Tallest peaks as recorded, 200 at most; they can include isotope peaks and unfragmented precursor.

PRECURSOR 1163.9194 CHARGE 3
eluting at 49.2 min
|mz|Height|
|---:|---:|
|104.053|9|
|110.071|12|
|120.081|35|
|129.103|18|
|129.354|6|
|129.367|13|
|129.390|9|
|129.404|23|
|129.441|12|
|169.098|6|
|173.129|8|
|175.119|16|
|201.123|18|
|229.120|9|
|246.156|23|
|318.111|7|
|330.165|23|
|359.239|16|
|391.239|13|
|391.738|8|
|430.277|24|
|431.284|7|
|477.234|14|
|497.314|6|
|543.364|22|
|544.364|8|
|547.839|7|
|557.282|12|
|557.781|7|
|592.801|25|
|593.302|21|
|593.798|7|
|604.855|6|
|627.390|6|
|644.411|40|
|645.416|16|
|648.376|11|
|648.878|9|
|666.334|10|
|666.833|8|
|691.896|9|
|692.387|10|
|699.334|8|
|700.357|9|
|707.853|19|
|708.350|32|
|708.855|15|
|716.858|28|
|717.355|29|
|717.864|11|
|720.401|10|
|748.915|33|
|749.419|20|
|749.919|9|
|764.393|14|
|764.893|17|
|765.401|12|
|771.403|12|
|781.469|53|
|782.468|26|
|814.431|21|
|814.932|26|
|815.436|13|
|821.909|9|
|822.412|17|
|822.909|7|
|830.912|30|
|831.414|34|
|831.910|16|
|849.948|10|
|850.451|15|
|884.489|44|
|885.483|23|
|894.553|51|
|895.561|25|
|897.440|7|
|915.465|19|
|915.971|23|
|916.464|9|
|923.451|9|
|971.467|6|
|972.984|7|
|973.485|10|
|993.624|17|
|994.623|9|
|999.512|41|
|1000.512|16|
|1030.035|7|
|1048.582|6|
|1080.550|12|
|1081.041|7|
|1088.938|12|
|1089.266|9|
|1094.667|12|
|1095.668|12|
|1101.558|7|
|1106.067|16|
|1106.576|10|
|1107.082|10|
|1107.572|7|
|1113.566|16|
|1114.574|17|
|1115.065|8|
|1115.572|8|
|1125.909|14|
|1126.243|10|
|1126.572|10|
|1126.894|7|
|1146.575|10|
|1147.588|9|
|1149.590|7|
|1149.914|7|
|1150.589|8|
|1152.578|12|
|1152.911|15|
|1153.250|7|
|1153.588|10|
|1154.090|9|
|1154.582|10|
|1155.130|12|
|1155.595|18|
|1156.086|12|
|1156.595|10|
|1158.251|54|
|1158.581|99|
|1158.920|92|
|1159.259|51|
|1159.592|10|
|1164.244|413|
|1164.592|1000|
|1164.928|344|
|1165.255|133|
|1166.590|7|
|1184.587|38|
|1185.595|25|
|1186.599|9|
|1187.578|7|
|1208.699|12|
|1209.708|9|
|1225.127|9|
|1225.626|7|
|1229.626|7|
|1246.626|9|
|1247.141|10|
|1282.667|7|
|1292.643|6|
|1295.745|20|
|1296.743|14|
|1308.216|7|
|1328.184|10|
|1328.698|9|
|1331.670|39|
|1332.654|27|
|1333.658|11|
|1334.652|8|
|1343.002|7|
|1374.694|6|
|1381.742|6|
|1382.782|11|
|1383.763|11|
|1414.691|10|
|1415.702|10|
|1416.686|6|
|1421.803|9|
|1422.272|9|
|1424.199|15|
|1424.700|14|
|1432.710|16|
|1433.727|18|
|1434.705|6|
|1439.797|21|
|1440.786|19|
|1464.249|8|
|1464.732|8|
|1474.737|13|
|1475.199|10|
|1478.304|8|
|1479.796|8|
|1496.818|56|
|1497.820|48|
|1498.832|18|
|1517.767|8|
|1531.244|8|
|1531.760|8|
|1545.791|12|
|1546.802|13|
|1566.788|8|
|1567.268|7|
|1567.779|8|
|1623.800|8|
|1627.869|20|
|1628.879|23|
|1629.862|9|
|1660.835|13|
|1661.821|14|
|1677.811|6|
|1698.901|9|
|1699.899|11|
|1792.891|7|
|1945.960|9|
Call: DIVTRDAIDNAFTIDMAMGGSSNTVLHTLAIAR (near certain)
Calculated monoisotopic mass: 3488.7392 Da
Explained intensity: 43%
Bonds covered: 28 of 32
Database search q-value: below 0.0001
Protein: Dihydroxy-acid dehydratase (ilvD, B2UR52)
Neutral mass: 3488.736 Da
Marked peaks:
ion	m/z
y1	175.12
y2	246.16
y3	359.24
y4	430.28
y5	543.36
y6	644.41
y7	781.47
y7^2	391.24
y8	894.55
y9	993.62
y9^2	497.31
y10	1094.67
y10^2	547.84
y11	1208.70
y11^2	604.86
y12	1295.75
y12^2	648.38
y13	1382.78
y13^2	691.90
y14	1439.80
y14^2	720.40
y15	1496.82
y15^2	748.92
y16	1627.87
y16^2	814.43
y17	1698.90
y17^2	849.95
y18^2	915.47
y19^2	972.98
b2	229.12
b6	700.36
b7	771.40
b8	884.49
b9	999.51
b10	1113.57
b10^2	557.28
b11	1184.59
b11^2	592.80
b12	1331.67
b12^2	666.33
b13	1432.71
b13^2	716.86
b14	1545.79
b15	1660.84
b15^2	830.91
y6-NH3	627.39
y14-H2O	1421.80
y15-NH3	1479.80
b11-H2O	1166.59
b13-H2O	1414.69
b13-H2O^2	707.85
b13-NH3^2	708.35
b14-H2O^2	764.39
b14-NH3^2	764.89
b15-H2O^2	821.91
b15-NH3^2	822.41
b17-NH3^2	923.45
a2	201.12
a11	1156.60
precursor-NH3^3	1158.25
internal DMA	318.11
internal TID	330.17
internal FTID	477.23
imm M	104.05
imm H	110.07
imm F	120.08
y7^2 M+1	391.74
y4 M+1	431.28
y5 M+1	544.36
b10^2 M+1	557.78
b11^2 M+1	593.30
b11^2 M+2	593.80
y6 M+1	645.42
y12^2 M+1	648.88
b12^2 M+1	666.83
b13-NH3^2 M+1	708.86
b13^2 M+1	717.36
y15^2 M+1	749.42
y15^2 M+2	749.92
b14-NH3^2 M+1	765.40
y7 M+1	782.47
y16^2 M+1	814.93
y16^2 M+2	815.44
b15-NH3^2 M+1	822.91
b15^2 M+1	831.41
b15^2 M+2	831.91
y17^2 M+1	850.45
y8 M+1	895.56
y18^2 M+1	915.97
y19^2 M+1	973.49
y9 M+1	994.62
b9 M+1	1000.51
y10 M+1	1095.67
b10 M+1	1114.57
b10 M+2	1115.57
precursor-NH3^3 M+1	1158.58
precursor-NH3^3 M+2	1158.92
precursor-NH3^3 M+3	1159.26
b11 M+1	1185.60
b11 M+2	1186.60
y11 M+1	1209.71
y12 M+1	1296.74
b13-H2O M+1	1415.70
y15 M+1	1497.82
y15 M+2	1498.83
b14 M+1	1546.80
y16 M+1	1628.88
y17 M+1	1699.90

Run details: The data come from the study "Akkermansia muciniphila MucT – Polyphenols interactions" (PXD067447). Sample from Akkermansia muciniphila ATCC BAA-835. Conditions of this sample: strain: MucT (ATCC BAA-835); material: cells; medium: basal medium; treatment: vehicle control; time: 21 h. Cleavage enzyme: trypsin. Instrument used: Orbitrap Exploris 480. Fragmentation used: HCD.